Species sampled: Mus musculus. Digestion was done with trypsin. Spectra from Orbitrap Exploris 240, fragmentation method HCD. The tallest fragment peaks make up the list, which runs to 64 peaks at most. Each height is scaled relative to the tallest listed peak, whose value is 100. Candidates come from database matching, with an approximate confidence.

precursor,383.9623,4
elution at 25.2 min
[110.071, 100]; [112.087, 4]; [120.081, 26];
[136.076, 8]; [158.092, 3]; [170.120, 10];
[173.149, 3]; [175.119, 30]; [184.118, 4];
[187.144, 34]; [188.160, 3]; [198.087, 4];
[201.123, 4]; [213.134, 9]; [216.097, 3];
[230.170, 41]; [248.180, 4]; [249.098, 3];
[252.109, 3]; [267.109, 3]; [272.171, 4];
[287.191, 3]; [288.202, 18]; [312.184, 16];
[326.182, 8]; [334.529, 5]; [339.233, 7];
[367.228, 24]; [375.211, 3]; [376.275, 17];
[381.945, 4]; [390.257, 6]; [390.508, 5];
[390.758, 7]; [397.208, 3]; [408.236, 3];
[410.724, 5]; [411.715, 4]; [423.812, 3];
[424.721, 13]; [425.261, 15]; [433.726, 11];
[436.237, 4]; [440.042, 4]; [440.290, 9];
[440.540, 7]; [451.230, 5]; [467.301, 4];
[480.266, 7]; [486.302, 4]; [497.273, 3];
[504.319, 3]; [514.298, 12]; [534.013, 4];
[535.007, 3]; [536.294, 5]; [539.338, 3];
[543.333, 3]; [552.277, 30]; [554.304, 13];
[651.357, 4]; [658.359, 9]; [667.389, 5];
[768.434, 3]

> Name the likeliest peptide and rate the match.
[TMT6plex]-HFHNTLEHLR
Posterior probability: 99%
Competing matches: none

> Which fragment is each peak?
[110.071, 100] imm(H); [112.087, 4] imm(R-NH3); [120.081, 26] imm(F);
[136.076, 8] unassigned; [158.092, 3] y_1-NH3; [170.120, 10] unassigned;
[173.149, 3] unassigned; [175.119, 30] y_1; [184.118, 4] b_1++;
[187.144, 34] unassigned; [188.160, 3] unassigned; [198.087, 4] internal-NT-H2O;
[201.123, 4] unassigned; [213.134, 9] y_3++; [216.097, 3] internal-NT;
[230.170, 41] intact tag; [248.180, 4] unassigned; [249.098, 3] internal-EH-H2O;
[252.109, 3] internal-HN; [267.109, 3] internal-EH; [272.171, 4] unassigned;
[287.191, 3] unassigned; [288.202, 18] y_2; [312.184, 16] unassigned;
[326.182, 8] b_3++; [334.529, 5] unassigned; [339.233, 7] a_1;
[367.228, 24] b_1; [375.211, 3] unassigned; [376.275, 17] unassigned;
[381.945, 4] unassigned; [390.257, 6] unassigned; [390.508, 5] unassigned;
[390.758, 7] unassigned; [397.208, 3] unassigned; [408.236, 3] y_3-NH3;
[410.724, 5] unassigned; [411.715, 4] unassigned; [423.812, 3] unassigned;
[424.721, 13] b_5-H2O++; [425.261, 15] y_3; [433.726, 11] b_5++;
[436.237, 4] unassigned; [440.042, 4] unassigned; [440.290, 9] unassigned;
[440.540, 7] unassigned; [451.230, 5] unassigned; [467.301, 4] unassigned;
[480.266, 7] unassigned; [486.302, 4] a_2; [497.273, 3] unassigned;
[504.319, 3] unassigned; [514.298, 12] b_2; [534.013, 4] unassigned;
[535.007, 3] unassigned; [536.294, 5] y_4-H2O; [539.338, 3] unassigned;
[543.333, 3] unassigned; [552.277, 30] unassigned; [554.304, 13] y_4;
[651.357, 4] b_3; [658.359, 9] unassigned; [667.389, 5] y_5;
[768.434, 3] y_6

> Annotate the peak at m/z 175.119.
mz=175.119; ion=y_1; description=the last residue (R), charge 1+

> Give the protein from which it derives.
Vacuolar protein sorting-associated protein 35 (Vps35, Q9EQH3), residues 769 to 778.

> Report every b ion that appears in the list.
b1, b2, b3 and b5.